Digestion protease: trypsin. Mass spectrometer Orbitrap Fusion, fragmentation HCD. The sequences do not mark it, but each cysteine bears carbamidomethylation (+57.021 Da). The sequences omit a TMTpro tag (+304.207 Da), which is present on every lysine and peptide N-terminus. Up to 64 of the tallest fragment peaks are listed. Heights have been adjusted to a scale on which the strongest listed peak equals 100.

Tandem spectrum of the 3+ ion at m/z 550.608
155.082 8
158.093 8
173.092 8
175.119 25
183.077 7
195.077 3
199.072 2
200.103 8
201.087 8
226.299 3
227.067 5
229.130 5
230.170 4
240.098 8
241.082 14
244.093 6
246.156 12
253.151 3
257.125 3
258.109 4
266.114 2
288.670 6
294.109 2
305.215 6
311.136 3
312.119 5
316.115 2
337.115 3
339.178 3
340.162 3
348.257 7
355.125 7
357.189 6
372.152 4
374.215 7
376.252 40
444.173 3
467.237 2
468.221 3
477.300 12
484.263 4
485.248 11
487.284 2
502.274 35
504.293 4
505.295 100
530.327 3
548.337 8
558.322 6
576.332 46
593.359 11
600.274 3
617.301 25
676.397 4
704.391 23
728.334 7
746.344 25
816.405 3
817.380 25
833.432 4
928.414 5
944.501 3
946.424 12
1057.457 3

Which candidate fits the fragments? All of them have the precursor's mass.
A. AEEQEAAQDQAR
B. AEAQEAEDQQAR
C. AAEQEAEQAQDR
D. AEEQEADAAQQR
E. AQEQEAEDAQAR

Answer: B
The counts of b and y ions that match are 6 for A, 13 for B, 9 for C, 4 for D and 4 for E.

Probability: 0.99
Identified fragments:
  505.295 b2
  576.332 b3
  376.252 b1
  502.274 y4
  617.301 y5
  175.119 y1
  817.380 y7
  746.344 y6
  704.391 b4
  246.156 y2
  946.424 y8
  477.300 a2
  485.248 y4-NH3
  173.092 internal-EA-CO
  200.103 internal-AQ
  240.098 internal-QE-H2O
  158.093 y1-NH3
  548.337 a3
  201.087 internal-EA
  348.257 a1
  728.334 y6-H2O
  183.077 internal-EA-H2O
  374.215 y3
  244.093 internal-DQ
  558.322 b3-H2O
  305.215 whole tag
  357.189 y3-NH3
  928.414 y8-H2O
  229.130 y2-NH3
  676.397 a4
  372.152 internal-DQQ
  833.432 b5
  484.263 y4-H2O
  258.109 internal-QE
  257.125 internal-QQ
  600.274 y5-NH3
  816.405 b5-NH3
  1057.457 y9-NH3
  444.173 internal-AEDQ
  487.284 b2-H2O
  316.115 internal-AED